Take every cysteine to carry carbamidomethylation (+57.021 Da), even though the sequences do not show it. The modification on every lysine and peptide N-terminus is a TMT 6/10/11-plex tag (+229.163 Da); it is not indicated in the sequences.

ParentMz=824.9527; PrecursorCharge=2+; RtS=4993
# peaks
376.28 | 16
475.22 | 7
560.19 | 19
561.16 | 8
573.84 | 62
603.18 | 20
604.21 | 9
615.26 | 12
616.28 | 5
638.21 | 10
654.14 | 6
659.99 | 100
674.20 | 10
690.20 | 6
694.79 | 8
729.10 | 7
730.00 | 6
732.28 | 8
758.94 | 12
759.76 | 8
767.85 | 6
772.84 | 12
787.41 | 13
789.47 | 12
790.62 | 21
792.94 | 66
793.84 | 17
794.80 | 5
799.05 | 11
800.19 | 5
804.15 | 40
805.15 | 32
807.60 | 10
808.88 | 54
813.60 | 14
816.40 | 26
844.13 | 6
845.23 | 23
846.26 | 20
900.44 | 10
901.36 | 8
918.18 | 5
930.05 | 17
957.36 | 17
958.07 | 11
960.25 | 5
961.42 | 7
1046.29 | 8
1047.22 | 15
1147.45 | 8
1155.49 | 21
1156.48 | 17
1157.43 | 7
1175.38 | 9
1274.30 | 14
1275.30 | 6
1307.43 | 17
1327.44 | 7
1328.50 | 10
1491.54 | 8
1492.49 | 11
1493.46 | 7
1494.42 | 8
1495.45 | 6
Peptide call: ICGEDLEGAVK (secure, 99%)
Formula: C65[13C]8H123N15[15N]2O23S; Calculated monoisotopic mass: 1647.8908 Da; Error: +0.1 ppm; Explained intensity: 22%; Bonds covered: 7 of 10; Protein match: Endosome/lysosome-associated apoptosis and autophagy regulator 1 (Elapor1, A2AFS3); Measured neutral mass: 1647.891 Da; Residues the ladder does not order: I1-C2, G8-V10
Labelled peaks:
376.28	y1+
560.19	b3+
561.16	b3+ isotope
573.84	y9++
603.18	y4+
604.21	y4+ isotope
732.28	y5+
804.15	b5+
845.23	y6+
960.25	y7+
1046.29	b7+

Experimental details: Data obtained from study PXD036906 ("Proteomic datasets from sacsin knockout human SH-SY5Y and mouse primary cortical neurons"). The sample comes from Mus musculus. Cleaved with trypsin. The fragmentation method was CID. Fragments were measured at unit resolution, so match them within 0.5 m/z.